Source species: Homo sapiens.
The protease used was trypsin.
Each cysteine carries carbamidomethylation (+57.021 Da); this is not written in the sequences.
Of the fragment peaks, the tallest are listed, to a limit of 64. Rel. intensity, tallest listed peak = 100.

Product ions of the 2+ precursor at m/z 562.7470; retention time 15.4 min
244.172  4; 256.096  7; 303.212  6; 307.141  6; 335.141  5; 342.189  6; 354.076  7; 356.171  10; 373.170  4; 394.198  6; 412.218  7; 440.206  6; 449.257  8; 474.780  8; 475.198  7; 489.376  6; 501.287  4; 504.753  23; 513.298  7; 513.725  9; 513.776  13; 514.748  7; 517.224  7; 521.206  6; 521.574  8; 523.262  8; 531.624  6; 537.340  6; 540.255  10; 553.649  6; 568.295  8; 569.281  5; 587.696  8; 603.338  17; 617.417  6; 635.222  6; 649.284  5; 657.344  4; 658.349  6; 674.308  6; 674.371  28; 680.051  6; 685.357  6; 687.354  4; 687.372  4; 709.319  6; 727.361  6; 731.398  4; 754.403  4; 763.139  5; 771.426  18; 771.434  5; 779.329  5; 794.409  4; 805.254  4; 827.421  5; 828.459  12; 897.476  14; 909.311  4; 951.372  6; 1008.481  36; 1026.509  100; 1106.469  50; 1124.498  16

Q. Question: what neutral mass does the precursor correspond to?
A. From (m/z − 1.00728) × 2 we get 1123.479 Da.

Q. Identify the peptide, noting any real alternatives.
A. EGS(ph)PANWKR (prob. 0.99)

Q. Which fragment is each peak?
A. b3-H3PO4 at 256.096 | y2 at 303.212 | b3 at 354.076 | y4 at 603.338 | y5-NH3 at 657.344 | y5 at 674.371 | y6-NH3 at 754.403 | y6 at 771.426 | b7-NH3 at 805.254 | y8-H3PO4 at 897.476

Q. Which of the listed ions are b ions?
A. b3.

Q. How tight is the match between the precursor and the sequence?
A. Calculated m/z: 562.7479; error: -1.5 ppm.

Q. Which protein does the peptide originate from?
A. Actin-like protein 6A (ACTL6A, O96019), residues 231 to 239.

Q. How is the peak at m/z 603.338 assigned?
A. m/z 603.338 represents y4, namely the last 4 residues (NWKR), charge 1+.